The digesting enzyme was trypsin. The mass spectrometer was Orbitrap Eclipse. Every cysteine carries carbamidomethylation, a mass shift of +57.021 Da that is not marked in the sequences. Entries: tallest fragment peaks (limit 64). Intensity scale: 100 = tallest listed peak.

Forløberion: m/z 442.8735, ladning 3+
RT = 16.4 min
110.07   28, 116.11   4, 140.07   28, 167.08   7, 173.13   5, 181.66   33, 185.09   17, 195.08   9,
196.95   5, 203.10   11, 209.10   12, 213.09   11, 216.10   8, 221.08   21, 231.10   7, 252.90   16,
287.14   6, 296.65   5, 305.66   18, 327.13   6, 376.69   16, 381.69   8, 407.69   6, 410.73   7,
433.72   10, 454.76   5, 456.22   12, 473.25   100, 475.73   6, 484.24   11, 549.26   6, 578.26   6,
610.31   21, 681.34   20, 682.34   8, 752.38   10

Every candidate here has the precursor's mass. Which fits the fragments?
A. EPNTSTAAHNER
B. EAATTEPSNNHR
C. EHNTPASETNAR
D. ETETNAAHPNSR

D = ETETNAAHPNSR. Series b and y, matched ions: 0 for A, 0 for B, 0 for C and 9 for D.

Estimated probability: 0.99
Fragment matches:
H immonium: 110.07
a2: 203.10
int(AH): 209.10
b2-H2O: 213.09
int(TN): 216.10
b2: 231.10
int(TNA): 287.14
y5-H2O 2+: 296.65
y5 2+: 305.66
y7 2+: 376.69
y8 2+: 433.72
y4-NH3: 456.22
y4: 473.25
y9-NH3 2+: 475.73
y9 2+: 484.24
y5: 610.31
y6: 681.34
y7: 752.38